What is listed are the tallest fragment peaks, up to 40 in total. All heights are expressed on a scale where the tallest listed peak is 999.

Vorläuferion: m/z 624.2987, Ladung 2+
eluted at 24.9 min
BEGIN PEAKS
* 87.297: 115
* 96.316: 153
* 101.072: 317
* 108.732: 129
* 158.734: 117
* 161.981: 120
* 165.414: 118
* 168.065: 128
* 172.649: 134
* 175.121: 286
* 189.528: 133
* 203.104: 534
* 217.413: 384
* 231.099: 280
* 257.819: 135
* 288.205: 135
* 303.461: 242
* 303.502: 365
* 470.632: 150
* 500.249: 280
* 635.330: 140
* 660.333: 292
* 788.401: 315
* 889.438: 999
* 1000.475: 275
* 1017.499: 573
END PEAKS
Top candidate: TEQTQENELR
Posterior probability: 99%
Precursor error: +3.1 ppm
Bonds covered: 6 of 9
Order taken from the database: T1-E2, E6-E8
Fragment ions: 101.072 (Imm-Q); 175.121 (y1); 203.104 (a2); 231.099 (b2); 288.205 (y2); 500.249 (y8-18^2+); 660.333 (y5); 788.401 (y6); 889.438 (y7); 1000.475 (y8-17); 1017.499 (y8)

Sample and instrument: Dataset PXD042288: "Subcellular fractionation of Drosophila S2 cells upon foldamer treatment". In terms of species, the sample is from Drosophila melanogaster. Conditions of this sample: material: cultured cells; medium: Schneider's Drosophila medium; time: 48 h. Enzyme: trypsin. The fragmentation method was HCD, and the measurements were made on Q Exactive HF.